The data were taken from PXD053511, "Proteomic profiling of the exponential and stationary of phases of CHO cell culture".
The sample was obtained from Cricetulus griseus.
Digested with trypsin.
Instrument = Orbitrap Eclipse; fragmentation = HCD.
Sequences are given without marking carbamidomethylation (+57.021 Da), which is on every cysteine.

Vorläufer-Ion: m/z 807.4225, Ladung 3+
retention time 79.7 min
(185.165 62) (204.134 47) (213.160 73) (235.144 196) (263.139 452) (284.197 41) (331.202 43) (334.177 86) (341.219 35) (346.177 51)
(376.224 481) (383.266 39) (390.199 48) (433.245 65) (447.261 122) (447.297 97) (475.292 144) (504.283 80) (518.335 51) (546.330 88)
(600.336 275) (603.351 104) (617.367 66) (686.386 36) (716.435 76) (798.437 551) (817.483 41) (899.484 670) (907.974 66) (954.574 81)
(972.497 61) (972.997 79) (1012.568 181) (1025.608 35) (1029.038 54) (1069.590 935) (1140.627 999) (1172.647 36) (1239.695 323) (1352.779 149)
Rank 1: YSIIEGNQGSPFTIDPIRGEVK
Est. probability: 60%
Precursor neutral mass: 2419.246 Da
Marked peaks:
| m/z | ion |
|---|---|
| 346.177 | b3-H2O+ |
| 686.386 | y12++ |
| 907.974 | y17++ |
| 972.497 | y18++ |
| 972.997 | y18++ 13C |
| 1029.038 | y19++ |